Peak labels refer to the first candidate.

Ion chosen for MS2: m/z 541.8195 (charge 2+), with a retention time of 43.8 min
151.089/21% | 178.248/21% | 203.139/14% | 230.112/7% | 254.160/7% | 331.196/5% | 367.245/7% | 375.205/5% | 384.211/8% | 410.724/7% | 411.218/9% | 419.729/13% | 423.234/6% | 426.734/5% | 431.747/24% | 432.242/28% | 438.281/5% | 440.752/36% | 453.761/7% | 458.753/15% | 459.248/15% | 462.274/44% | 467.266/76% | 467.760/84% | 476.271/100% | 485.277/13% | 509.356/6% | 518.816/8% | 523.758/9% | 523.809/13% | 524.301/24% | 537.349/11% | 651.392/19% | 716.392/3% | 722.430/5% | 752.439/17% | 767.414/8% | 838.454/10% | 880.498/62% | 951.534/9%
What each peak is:
- 203.139: y2
- 230.112: internal TQ
- 254.160: internal PR
- 331.196: y3
- 367.245: b3
- 431.747: b8-H2O^2
- 432.242: y4
- 438.281: b4
- 440.752: b8^2
- 467.266: b9-H2O^2
- 467.760: b9-NH3^2
- 476.271: b9^2
- 485.277: y9^2
- 509.356: a5
- 537.349: b5
- 651.392: b6
- 716.392: y7
- 752.439: b7
- 880.498: b8
- 951.534: b9
Suggested sequence: LPRAVNTQAL
Posterior probability: 99%
Chemical formula: C47H83N15O14 | Calculated monoisotopic mass: 1081.6244 Da | Precursor error: +0.1 ppm | Source protein: Sorting nexin-2 (SNX2, O60749) | Location: 267-276 | Species: Homo sapiens

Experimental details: The sample comes from Homo sapiens. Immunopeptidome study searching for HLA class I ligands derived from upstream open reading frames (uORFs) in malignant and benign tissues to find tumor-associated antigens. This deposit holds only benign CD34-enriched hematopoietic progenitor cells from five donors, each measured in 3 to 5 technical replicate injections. Sample conditions: material: CD34-enriched hematopoietic progenitor cells from mobilized blood; clinical group: benign (no hematological malignancy); extract: HLA class I peptides (W6/32 immunoaffinity); method: nano-LC-MS/MS, Orbitrap Fusion Lumos, CID, positive. Keep in mind that nobody digested this sample with a protease before measuring it. Ion dissociation was performed by CID.